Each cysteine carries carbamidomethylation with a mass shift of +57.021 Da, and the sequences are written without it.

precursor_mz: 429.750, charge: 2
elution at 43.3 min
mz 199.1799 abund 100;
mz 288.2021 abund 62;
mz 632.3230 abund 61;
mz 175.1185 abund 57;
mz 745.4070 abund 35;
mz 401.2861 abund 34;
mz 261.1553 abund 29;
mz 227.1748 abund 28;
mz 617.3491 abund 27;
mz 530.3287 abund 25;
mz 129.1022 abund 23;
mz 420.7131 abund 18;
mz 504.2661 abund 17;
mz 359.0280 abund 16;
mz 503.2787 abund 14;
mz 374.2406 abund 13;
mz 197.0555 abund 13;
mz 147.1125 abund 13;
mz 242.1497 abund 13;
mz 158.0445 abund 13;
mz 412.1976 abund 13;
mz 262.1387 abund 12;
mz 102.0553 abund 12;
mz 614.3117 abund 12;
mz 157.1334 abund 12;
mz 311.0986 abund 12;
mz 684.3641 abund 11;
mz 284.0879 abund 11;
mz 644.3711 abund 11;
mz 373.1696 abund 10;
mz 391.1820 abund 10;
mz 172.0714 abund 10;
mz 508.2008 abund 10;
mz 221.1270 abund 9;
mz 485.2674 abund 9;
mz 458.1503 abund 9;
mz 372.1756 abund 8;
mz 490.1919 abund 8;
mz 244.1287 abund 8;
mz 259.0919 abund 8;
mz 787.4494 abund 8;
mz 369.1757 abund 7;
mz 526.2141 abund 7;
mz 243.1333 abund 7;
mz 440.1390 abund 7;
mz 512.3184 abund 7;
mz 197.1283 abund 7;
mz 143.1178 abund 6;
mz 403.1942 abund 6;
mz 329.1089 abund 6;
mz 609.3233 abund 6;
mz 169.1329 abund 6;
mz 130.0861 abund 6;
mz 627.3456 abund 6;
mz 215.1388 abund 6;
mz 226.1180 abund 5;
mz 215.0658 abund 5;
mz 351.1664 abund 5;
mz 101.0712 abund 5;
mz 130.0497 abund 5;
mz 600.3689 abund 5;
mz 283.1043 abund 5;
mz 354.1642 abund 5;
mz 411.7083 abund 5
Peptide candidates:
* AGILIEDK	0.90
Modifications: none; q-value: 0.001; From protein: Secretory carrier-associated membrane protein (AXG93_59s1310, A0A176W508); Organism: Marchantia polymorpha; Neutral mass: 857.485 Da
Peak annotations: y5 (617.3491), y1-H2O (129.1022), y4 (504.2661), y1 (147.1125), b3 (242.1497), y2 (262.1387), imm(E) (102.0553), y3-H2O (373.1696), y3 (391.1820), y2-H2O (244.1287), y7 (787.4494), y1-NH3 (130.0861), a2 (101.0712)
Probable co-eluting peptide: LLEELNK (2+, m/z 429.75): b2 (227.1748), y2 (261.1553), y3 (374.2406), y4 (503.2787), y5 (632.3230), y6 (745.4070)

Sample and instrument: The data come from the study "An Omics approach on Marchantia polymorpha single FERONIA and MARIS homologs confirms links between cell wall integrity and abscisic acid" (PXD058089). Species: Marchantia polymorpha. Recorded for this sample: run type: fraction series; material: thallus with rhizoids; pooled conditions: Tak-1, Tak-2, Mpfer-1, Mpmri-1; extract: strong cation exchange fractionation; fraction: SCX fraction 5. The enzyme used for digestion was trypsin. The fragmentation method was HCD, and the measurements were made on Q Exactive Plus.